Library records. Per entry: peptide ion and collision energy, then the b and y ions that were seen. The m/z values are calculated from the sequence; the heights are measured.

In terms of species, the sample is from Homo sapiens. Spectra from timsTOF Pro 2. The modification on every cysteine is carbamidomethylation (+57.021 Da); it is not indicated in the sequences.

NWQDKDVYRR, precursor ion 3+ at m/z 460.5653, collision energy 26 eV
[297.180, 10000] [y4^2]|[418.741, 6045] [y6^2]|[476.254, 4341] [y7^2]|[494.283, 2712] [y3]|[540.283, 5581] [y8^2]|[593.352, 1008] [y4]|[633.323, 4651] [y9^2]|[708.379, 3022] [y5]

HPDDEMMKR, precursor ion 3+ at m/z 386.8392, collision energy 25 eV
[303.214, 4529] [y2]|[434.254, 9434] [y3]|[565.295, 4150] [y4]|[594.215, 6792] [b5]|[694.337, 10000] [y5]|[809.364, 7925] [y6]|[924.391, 2264] [y7]

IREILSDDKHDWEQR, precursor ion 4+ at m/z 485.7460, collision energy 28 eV
[270.192, 2610] [b2]|[303.178, 4890] [y2]|[399.235, 10000] [b3]|[432.220, 1087] [y3]|[435.696, 7280] [y6^2]|[499.744, 4238] [y7^2]|[512.319, 8696] [b4]|[557.257, 5542] [y8^2]|
[614.771, 7500] [y9^2]|[618.299, 9893] [y4]|[625.403, 8477] [b5]|[658.287, 5977] [y10^2]|[733.326, 3369] [y5]|[870.385, 2717] [y6]|[998.480, 5327] [y7]

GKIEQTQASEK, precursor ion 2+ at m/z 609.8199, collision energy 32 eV
[299.208, 7900] [b3]|[363.187, 5098] [y3]|[428.250, 2000] [b4]|[434.225, 2800] [y4]|[556.309, 5400] [b5]|[562.283, 1200] [y5]|[663.331, 10000] [y6]|[791.389, 2600] [y7]|
[920.432, 4800] [y8]|[1033.516, 2500] [y9]

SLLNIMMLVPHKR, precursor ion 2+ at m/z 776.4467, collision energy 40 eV
[201.123, 5078] [b2]|[303.214, 3594] [y2]|[314.207, 4141] [b3]|[428.250, 7812] [b4]|[440.273, 2109] [y3]|[537.326, 10000] [y4]|[541.334, 3203] [b5]|[636.394, 4922] [y5]|
[672.375, 1016] [b6]|[749.478, 4609] [y6]|[880.519, 3672] [y7]|[1011.559, 4062] [y8]|[1015.568, 859] [b9]|[1124.643, 3594] [y9]|[1238.686, 2422] [y10]

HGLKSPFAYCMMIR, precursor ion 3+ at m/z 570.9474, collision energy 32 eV
[310.679, 7378] [b6^2]|[384.214, 6021] [b7^2]|[419.243, 6118] [y3]|[436.267, 2427] [b4]|[501.264, 2524] [b9^2]|[523.299, 5049] [b5]|[550.284, 6992] [y4]|[594.772, 1068] [y9^2]|
[620.352, 2427] [b6]|[710.315, 10000] [y5]|[712.320, 1068] [b12^2]|[873.378, 6216] [y6]|[944.415, 3496] [y7]|[1091.484, 2427] [y8]|[1188.536, 3301] [y9]

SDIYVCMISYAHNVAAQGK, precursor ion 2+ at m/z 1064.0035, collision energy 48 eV
[316.150, 5278] [b3]|[474.267, 6250] [y5]|[479.214, 5415] [b4]|[578.282, 3193] [b5]|[687.378, 1389] [y7]|[738.313, 1528] [b6]|[824.437, 2917] [y8]|[869.353, 2361] [b7]|
[895.474, 10000] [y9]|[982.437, 5000] [b8]|[1058.538, 3193] [y10]|[1069.469, 3472] [b9]|[1145.570, 3193] [y11]|[1258.654, 1666] [y12]|[1389.694, 2917] [y13]|[1549.725, 3333] [y14]|
[1653.740, 1389] [b14]

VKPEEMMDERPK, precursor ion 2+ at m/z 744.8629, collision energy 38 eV
[529.309, 10000] [y4]|[583.309, 1482] [b5]|[644.336, 1357] [y5]|[775.377, 5557] [y6]|[960.417, 1235] [b8]|[1035.460, 3457] [y8]|[1164.502, 3333] [y9]|[1261.555, 6294] [y10]|
[1342.613, 1235] [b11]

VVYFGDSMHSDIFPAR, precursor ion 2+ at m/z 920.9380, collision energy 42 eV
[343.209, 7397] [y3]|[362.207, 7397] [b3]|[490.277, 3425] [y4]|[509.276, 5615] [b4]|[566.297, 8491] [b5]|[603.361, 4385] [y5]|[681.324, 1644] [b6]|[718.388, 2876] [y6]|
[768.356, 3699] [b7]|[805.420, 6851] [y7]|[942.479, 10000] [y8]|[1036.456, 5615] [b9]|[1073.520, 3289] [y9]|[1123.488, 1370] [b10]|[1160.552, 1370] [y10]|[1275.579, 3013] [y11]|
[1332.600, 5479] [y12]|[1351.599, 7397] [b12]|[1479.669, 1370] [y13]|[1498.667, 1918] [b13]|[1642.732, 1781] [y14]

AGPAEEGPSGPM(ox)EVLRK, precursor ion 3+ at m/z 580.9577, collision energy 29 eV
[226.119, 5498] [b3]|[722.859, 6108] [y13^2]|[758.377, 10000] [y14^2]|[806.904, 1832] [y15^2]

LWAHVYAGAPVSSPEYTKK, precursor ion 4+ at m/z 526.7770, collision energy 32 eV
[275.208, 10000] [y2]|[376.255, 2976] [y3]|[508.267, 7856] [b4]|[539.319, 5713] [y4]|[607.335, 1310] [b5]|[668.361, 3452] [y5]|[670.343, 3096] [b13^2]|[749.383, 8452] [y14^2]|
[765.414, 2380] [y6]|[770.398, 2739] [b6]|[852.446, 2976] [y7]|[898.457, 4524] [b8]|[939.478, 5596] [y8]|[969.494, 1190] [b9]

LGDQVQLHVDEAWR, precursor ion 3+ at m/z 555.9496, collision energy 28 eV
[361.198, 4724] [y2]|[414.198, 5713] [b4]|[432.235, 9780] [y3]|[456.720, 8569] [y7^2]|[513.262, 7583] [y8^2]|[513.267, 4614] [b5]|[561.278, 5605] [y4]|[577.291, 2856] [y9^2]|
[617.807, 4944] [b11^2]|[626.825, 5166] [y10^2]|[641.325, 8682] [b6]|[676.305, 10000] [y5]|[748.368, 5493] [y12^2]|[775.373, 5825] [y6]|[776.879, 4614] [y13^2]|[912.432, 4395] [y7]|
[1025.516, 5273] [y8]|[1153.575, 6484] [y9]|[1252.643, 3296] [y10]

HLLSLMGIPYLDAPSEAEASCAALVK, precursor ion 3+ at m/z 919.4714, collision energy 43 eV
[251.150, 1748] [b2]|[359.265, 534] [y3]|[364.234, 2961] [b3]|[374.705, 2379] [y7^2]|[376.710, 3979] [b7^2]|[430.302, 5049] [y4]|[433.252, 2766] [b8^2]|[451.266, 1213] [b4]|
[481.778, 1990] [b9^2]|[501.340, 1165] [y5]|[563.310, 1844] [b10^2]|[564.350, 6309] [b5]|[618.300, 1262] [y12^2]|[619.852, 1116] [b11^2]|[661.370, 486] [y6]|[666.827, 6504] [y13^2]|
[677.365, 4661] [b12^2]|[695.391, 1990] [b6]|[702.345, 2524] [y14^2]|[712.884, 971] [b13^2]|[748.402, 3542] [y7]|[752.412, 3154] [b7]|[761.410, 2136] [b14^2]|[804.926, 486] [b15^2]|
[819.439, 1213] [y8]|[865.496, 10000] [b8]|[904.966, 3933] [b17^2]|[946.459, 1650] [y18^2]|[948.482, 4758] [y9]|[962.549, 1505] [b9]|[969.487, 1165] [b18^2]|[1003.001, 3787] [y19^2]|
[1019.519, 1262] [y10]|[1125.613, 3301] [b10]|[1148.562, 1554] [y11]|[1153.574, 1311] [y22^2]|[1199.574, 2476] [b23^2]|[1235.594, 2379] [y12]|[1332.646, 4126] [y13]|[1353.724, 1554] [b12]|
[1403.683, 486] [y14]|[1424.761, 1796] [b13]|[1518.710, 1262] [y15]

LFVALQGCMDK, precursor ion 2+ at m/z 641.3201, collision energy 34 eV
[261.160, 2419] [b2]|[262.140, 3225] [y2]|[360.228, 6450] [b3]|[393.180, 2339] [y3]|[431.265, 4275] [b4]|[553.211, 887] [y4]|[610.232, 3547] [y5]|[738.291, 4194] [y6]|
[851.375, 5405] [y7]|[889.460, 4517] [b8]|[922.412, 10000] [y8]|[1020.501, 887] [b9]|[1021.481, 6211] [y9]|[1168.549, 3306] [y10]